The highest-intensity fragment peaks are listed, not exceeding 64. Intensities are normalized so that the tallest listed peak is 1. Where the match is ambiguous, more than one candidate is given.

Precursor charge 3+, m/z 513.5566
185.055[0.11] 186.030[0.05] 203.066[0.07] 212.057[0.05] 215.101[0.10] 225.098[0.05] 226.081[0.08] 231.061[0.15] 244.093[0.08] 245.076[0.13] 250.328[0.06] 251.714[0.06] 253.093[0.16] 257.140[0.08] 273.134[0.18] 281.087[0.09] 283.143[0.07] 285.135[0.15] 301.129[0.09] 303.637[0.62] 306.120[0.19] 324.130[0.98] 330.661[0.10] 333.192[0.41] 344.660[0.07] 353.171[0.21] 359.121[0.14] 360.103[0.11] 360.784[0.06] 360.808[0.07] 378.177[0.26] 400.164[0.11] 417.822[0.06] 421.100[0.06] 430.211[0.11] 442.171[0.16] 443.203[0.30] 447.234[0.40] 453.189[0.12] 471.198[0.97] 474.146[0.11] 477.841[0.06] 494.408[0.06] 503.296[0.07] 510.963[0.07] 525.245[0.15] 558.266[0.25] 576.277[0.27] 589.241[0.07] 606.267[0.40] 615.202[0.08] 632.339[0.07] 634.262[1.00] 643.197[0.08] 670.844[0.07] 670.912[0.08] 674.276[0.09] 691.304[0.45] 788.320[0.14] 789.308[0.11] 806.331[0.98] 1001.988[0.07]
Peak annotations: int(DD-28) 203.066; int(VD) 215.101; int(DH-28) 225.098; int(EN-18) 226.081; int(DD) 231.061; int(EN) 244.093; int(DE) 245.076; int(DH) 253.093; int(HF-28) 257.140; int(NW-28) 273.134; int(HF) 285.135; int(NW) 301.129; b3-18 306.120; b3 324.130; y2 333.192; int(DEN) 359.121; int(DDE) 360.103; int(DHF) 400.164; y3-17 430.211; a4 443.203; y3 447.234; b4-18 453.189; b4 471.198; int(DDEN) 474.146; y4-18 558.266; y4 576.277; a5 606.267; b5 634.262; y5-17 674.276; y5 691.304; y6-18 788.320; y6-17 789.308; y6 806.331
Proposed peptides:
1. ADHFYVDDENWK [almost certain]
Modifications: none; Elemental formula: C70H91N17O23; Bonds covered: 8 of 11; From protein: Adenylylsulfate reductase, alpha subunit (apsA, Q8KE27); Residues the ladder does not order: A1-H3, W11-K12

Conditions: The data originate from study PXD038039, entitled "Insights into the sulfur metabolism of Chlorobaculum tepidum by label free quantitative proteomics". Biological source: Chlorobaculum tepidum TLS. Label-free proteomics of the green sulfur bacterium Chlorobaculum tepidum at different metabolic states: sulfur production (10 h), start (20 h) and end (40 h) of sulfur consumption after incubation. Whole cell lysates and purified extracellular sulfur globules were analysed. Lysis in S-TRAP buffer, TCEP/IAA, S-TRAP digestion, C18 desalting; nanoLC (C18, 45 min gradient for globules, 180 min for cells) on Orbitrap Fusion Lumos, DDA, HCD. Conditions of this sample: material: whole cell lysate; time: 20 hours post incubation. The protease here was trypsin. Fragmented by HCD.